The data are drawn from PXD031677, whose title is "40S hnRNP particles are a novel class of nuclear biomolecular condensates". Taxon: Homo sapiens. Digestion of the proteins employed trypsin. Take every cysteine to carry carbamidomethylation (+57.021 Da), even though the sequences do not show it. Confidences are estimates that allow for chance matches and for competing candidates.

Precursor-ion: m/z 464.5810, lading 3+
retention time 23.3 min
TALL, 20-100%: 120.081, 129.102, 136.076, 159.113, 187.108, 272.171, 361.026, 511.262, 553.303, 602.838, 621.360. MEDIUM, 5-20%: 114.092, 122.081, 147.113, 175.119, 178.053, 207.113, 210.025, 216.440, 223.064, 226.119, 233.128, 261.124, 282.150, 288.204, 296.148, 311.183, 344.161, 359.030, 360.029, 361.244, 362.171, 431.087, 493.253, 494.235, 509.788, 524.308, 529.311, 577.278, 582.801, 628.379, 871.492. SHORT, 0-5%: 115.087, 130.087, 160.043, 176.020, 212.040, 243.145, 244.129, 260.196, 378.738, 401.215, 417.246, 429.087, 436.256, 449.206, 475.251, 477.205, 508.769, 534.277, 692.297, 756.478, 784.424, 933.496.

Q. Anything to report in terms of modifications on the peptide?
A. Nope.

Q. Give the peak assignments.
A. 129.102 (y1-H2O), 130.087 (y1-NH3), 136.076 (Imm-Y), 147.113 (y1), 226.119 (b2-NH3), 243.145 (b2), 260.196 (y2), 296.148 (b6-NH3++), 311.183 (y5++), 344.161 (internal-PYT-H2O), 361.244 (y3), 362.171 (internal-PYT), 475.251 (internal-PYTL), 493.253 (b5-H2O), 494.235 (b5-NH3), 511.262 (b5), 524.308 (y4), 621.360 (y5), 784.424 (y6)

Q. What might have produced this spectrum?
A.
- KNPNGPYPYTLK: 0.99

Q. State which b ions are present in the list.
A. b2 and b5.

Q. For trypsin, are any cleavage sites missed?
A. 1, namely after K1.